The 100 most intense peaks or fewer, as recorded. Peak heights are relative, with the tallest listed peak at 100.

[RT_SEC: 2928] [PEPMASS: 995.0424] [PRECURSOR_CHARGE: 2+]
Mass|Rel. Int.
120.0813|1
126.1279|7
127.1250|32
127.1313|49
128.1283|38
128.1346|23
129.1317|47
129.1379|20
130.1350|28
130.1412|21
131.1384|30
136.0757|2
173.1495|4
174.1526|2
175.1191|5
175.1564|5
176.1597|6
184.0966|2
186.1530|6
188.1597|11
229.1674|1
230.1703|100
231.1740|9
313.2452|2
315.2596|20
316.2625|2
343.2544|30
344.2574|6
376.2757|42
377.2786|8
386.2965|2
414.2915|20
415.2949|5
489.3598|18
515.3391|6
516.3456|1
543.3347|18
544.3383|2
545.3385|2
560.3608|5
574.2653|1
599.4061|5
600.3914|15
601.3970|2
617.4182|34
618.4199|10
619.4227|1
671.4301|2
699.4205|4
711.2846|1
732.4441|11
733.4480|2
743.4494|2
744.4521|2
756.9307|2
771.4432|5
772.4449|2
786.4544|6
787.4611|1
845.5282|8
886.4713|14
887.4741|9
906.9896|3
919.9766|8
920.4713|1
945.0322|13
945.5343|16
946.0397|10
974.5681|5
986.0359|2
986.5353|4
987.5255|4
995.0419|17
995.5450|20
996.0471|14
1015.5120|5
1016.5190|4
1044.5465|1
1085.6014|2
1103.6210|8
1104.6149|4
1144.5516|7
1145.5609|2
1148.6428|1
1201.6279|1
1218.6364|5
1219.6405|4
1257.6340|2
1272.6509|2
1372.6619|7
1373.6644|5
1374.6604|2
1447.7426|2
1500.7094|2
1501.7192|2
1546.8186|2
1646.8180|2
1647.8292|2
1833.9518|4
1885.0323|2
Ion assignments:
- y1, 376.2757
- y2, 489.3598
- y3, 617.4182
- y4, 732.4441
- y5, 845.5282
- y6, 974.5681
- y7, 1103.6210
- y8, 1218.6364
- y11, 1646.8180
- b1, 343.2544
- b2, 414.2915
- b3, 543.3347
- b4, 771.4432
- b5, 886.4713
- b6, 1015.5120
- b7, 1144.5516
- b8, 1257.6340
- b9, 1372.6619
- b10, 1500.7094
- y3-H2O, 599.4061
- y3-NH3, 600.3914
- y7-H2O, 1085.6014
- y8-NH3, 1201.6279
- a1, 315.2596
- a2, 386.2965
- a3, 515.3391
- a4, 743.4494
- p-H2O++, 986.0359
- p-NH3++, 986.5353
- p++, 995.0419
- whole tag, 230.1703
- reporter ion, 126.1279
- reporter ion, 127.1250
- reporter ion, 127.1313
- reporter ion, 128.1283
- reporter ion, 128.1346
- reporter ion, 129.1317
- reporter ion, 129.1379
- reporter ion, 130.1350
- reporter ion, 130.1412
- reporter ion, 131.1384
- whole tag isotope, 231.1740
- a1 isotope, 316.2625
- b1 isotope, 344.2574
- y1 isotope, 377.2786
- b2 isotope, 415.2949
- a3 isotope, 516.3456
- b3 isotope, 544.3383
- y3-NH3 isotope, 601.3970
- y3 isotope, 618.4199
- y3 2nd isotope, 619.4227
- y4 isotope, 733.4480
- a4 isotope, 744.4521
- b4 isotope, 772.4449
- b5 isotope, 887.4741
- p++ isotope, 995.5450
- p++ 2nd isotope, 996.0471
- b6 isotope, 1016.5190
- y7 isotope, 1104.6149
- b7 isotope, 1145.5609
- y8 isotope, 1219.6405
- b9 isotope, 1373.6644
- b9 2nd isotope, 1374.6604
- b10 isotope, 1501.7192
- y11 isotope, 1647.8292
Possible sequences:
1) [+229.1629]-IAEK[+100.0160]DEEIDQLK[+229.1629] | very likely
Molecular formula: C81[13C]8H147N17[15N]2O31
Error: -0.9 ppm
Share of listed intensity explained: 86%
Bond coverage: 11 of 11
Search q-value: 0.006
Precursor neutral mass: 1988.070 Da

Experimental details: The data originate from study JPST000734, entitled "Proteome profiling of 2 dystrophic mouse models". In terms of species, the sample is from Mus musculus. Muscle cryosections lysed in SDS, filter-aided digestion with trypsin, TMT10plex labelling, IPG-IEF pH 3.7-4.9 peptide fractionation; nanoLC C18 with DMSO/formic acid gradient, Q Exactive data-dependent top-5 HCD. The proteins had been digested by trypsin. Instrument and fragmentation method: Q Exactive, HCD.